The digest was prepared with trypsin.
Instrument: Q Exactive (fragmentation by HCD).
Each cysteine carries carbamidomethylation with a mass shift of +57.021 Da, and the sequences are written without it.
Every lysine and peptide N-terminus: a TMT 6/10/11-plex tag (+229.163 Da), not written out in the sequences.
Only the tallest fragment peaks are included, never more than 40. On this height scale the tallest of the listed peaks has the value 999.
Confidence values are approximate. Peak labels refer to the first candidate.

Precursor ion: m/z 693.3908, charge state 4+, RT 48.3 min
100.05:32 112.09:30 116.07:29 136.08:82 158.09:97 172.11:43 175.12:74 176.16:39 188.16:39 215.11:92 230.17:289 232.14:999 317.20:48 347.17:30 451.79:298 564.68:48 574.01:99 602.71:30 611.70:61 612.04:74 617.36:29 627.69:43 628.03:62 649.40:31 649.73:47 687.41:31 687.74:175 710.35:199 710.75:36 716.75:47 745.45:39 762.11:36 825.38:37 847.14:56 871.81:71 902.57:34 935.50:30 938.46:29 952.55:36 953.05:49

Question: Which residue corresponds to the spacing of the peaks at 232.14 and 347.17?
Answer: The residue mass of aspartate (D) is 115.03, which matches the gap of 115.03.

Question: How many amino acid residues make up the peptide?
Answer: Number of residues: 18.

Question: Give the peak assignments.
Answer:
175.12,y1 +R
232.14,y2 +G
347.17,y3 +D
710.35,y6 +SYI
825.38,y7 +D
938.46,y8 +L
317.20,b1 +S
902.57,b4 +LKD
451.79,b4(2+)
617.36,b7(2+) +TTE
574.01,b9(3+) +KE
611.70,b10(3+) +L
649.40,b11(3+) +L
687.74,b12(3+) +D
716.75,b13(3+) +S
847.14,b16(3+) +YID
158.09,y1-NH3
215.11,y2-NH3
112.09,imm. R-NH3
136.08,imm. Y
230.17,tag ion
612.04,b10(3+) M+1
649.73,b11(3+) M+1

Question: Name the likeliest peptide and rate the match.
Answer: SLKDTTEKELLDSYIDGR (prob. 99%)

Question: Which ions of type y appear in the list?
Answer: y1, y2, y3, y6, y7 and y8.

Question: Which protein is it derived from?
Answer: Prothrombin (F2, P19221), residues 343 to 360.

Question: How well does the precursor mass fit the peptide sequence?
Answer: From the calculated m/z, 693.3915, an error of -1.0 ppm follows.